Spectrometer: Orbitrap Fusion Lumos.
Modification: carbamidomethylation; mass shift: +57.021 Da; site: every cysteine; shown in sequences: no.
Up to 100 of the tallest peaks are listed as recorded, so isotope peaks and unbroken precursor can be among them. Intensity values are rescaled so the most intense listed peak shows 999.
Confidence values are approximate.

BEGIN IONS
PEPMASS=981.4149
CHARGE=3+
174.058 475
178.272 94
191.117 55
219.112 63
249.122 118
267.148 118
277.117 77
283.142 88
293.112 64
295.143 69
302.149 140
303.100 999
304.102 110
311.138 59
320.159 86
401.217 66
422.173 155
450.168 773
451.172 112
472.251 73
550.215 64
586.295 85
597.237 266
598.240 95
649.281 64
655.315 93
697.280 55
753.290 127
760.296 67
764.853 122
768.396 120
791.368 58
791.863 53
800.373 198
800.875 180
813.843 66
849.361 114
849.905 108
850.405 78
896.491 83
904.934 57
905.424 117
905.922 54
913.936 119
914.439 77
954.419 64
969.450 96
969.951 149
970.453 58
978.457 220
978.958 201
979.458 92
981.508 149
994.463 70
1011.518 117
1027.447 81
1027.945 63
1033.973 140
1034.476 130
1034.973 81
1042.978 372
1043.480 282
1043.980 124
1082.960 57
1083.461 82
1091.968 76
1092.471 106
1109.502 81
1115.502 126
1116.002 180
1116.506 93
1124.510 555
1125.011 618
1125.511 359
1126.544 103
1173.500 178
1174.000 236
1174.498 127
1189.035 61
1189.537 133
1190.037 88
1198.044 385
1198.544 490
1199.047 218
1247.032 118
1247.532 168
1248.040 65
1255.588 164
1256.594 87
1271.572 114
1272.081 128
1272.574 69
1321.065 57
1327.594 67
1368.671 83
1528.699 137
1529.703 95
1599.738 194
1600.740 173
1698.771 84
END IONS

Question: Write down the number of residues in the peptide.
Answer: A total of 23 residues.

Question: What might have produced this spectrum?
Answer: (+42.01)-MEFFYEEQVACIEDDKIS(+79.97)NSHTK (0.98)

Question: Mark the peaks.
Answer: b1 at 174.058, internal-EF-CO at 249.122, internal-FF-CO at 267.148, internal-EF at 277.117, internal-FY-CO at 283.142, internal-YE at 293.112, internal-FF at 295.143, b2 at 303.100, b2 13C at 304.102, internal-FY at 311.138, a3 at 422.173, b3 at 450.168, b3 13C at 451.172, y4 at 472.251, internal-YEEQ at 550.215, y5 at 586.295, b4 at 597.237, b4 13C at 598.240, y6-H3PO4 at 655.315, y6 at 753.290, b5 at 760.296, y13-H3PO4^2+ at 764.853, y7-H3PO4 at 768.396, y14-H3PO4^2+ at 800.373, y14-H3PO4^2+ 13C at 800.875, y13^2+ at 813.843, y14^2+ at 849.361, y15-H3PO4^2+ at 849.905, y15-H3PO4^2+ 13C at 850.405, y8-H3PO4 at 896.491, y16-H3PO4^2+ at 913.936, y16-H3PO4^2+ 13C at 914.439, y16-NH3^2+ at 954.419, y17-H3PO4^2+ at 978.457, y17-H3PO4^2+ 13C at 978.958, y17-H3PO4^2+ 13C2 at 979.458, y8 at 994.463, y9-H3PO4 at 1011.518, y17^2+ at 1027.447, y17^2+ 13C at 1027.945, y18-H3PO4^2+ at 1042.978, y18-H3PO4^2+ 13C at 1043.480, y18-H3PO4^2+ 13C2 at 1043.980, y18-H2O^2+ at 1082.960, y18-H2O^2+ 13C at 1083.461, y18^2+ at 1091.968, y18^2+ 13C at 1092.471, y9 at 1109.502, y19-H3PO4^2+ at 1124.510, y19-H3PO4^2+ 13C at 1125.011, y19-H3PO4^2+ 13C2 at 1125.511, y10-H3PO4 at 1126.544, y19^2+ at 1173.500, y19^2+ 13C at 1174.000, y19^2+ 13C2 at 1174.498, y20-H3PO4^2+ at 1198.044, y20-H3PO4^2+ 13C at 1198.544, y20-H3PO4^2+ 13C2 at 1199.047, y20^2+ at 1247.032, y20^2+ 13C at 1247.532, y20^2+ 13C2 at 1248.040, y11-H3PO4 at 1255.588, y11-H3PO4 13C at 1256.594, y21-H3PO4^2+ at 1271.572, y21-H3PO4^2+ 13C at 1272.081, y21-H3PO4^2+ 13C2 at 1272.574, y12-H3PO4 at 1368.671, y13-H3PO4 at 1528.699, y13-H3PO4 13C at 1529.703, y14-H3PO4 at 1599.738, y14-H3PO4 13C at 1600.740

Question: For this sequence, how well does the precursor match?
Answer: Calculated m/z 981.4135 implies an error of +1.4 ppm.

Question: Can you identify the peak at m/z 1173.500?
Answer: m/z 1173.500, ion y19^2+, the last 19 residues (YEEQVACIEDDKISNSHTK), charge 2+.

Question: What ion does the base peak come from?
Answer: It is b2 at m/z 303.100: the first 2 residues (ME), charge 1+.

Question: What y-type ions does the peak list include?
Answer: y4, y5, y6, y8, y9, y13, y14, y17, y18, y19 and y20.